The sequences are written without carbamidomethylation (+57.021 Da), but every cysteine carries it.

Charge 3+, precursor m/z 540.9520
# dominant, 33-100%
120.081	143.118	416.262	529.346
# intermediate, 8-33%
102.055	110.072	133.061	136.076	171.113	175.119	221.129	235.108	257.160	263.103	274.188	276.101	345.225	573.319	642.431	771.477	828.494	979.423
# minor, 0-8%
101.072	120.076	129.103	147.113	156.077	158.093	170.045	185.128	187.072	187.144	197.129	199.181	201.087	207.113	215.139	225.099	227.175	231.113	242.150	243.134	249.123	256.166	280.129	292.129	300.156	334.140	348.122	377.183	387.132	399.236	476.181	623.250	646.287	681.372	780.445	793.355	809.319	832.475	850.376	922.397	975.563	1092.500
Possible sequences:
1. AVAEM(+15.99)QFGELLAAVR	99%
Formula: C71H117N19O22S
Precursor error: +0.0 ppm
Explained intensity: 75%
Backbone bonds with an ion: 11 of 14
Taxon: Homo sapiens
Residues the ladder does not order: A1-V2, E4-Q6
Fragment annotation:
* 101.072 = immonium Q
* 102.055 = immonium E
* 120.081 = immonium F
* 143.118 = a2
* 158.093 = y1-NH3
* 171.113 = b2
* 175.119 = y1
* 185.128 = internal-LA
* 187.072 = internal-GE
* 199.181 = internal-LL-CO
* 201.087 = internal-AE
* 215.139 = internal-EL-CO
* 227.175 = internal-LL
* 242.150 = b3
* 243.134 = internal-EL
* 256.166 = internal-LAA
* 257.160 = y2-NH3
* 274.188 = y2
* 276.101 = internal-M(+15.99)Q
* 300.156 = internal-VAE
* 334.140 = internal-FGE
* 345.225 = y3
* 348.122 = internal-AEM(+15.99)
* 399.236 = y4-NH3
* 416.262 = y4
* 476.181 = internal-AEM(+15.99)Q
* 529.346 = y5
* 642.431 = y6
* 646.287 = b6
* 771.477 = y7
* 793.355 = b7
* 828.494 = y8
* 850.376 = b8
* 975.563 = y9
* 979.423 = b9
* 1092.500 = b10

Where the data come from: The biological material was derived from Homo sapiens. Experimental condition: material: saliva; clinical group: healthy; fraction: 2. The proteins were cleaved with trypsin. Fragmentation method: HCD.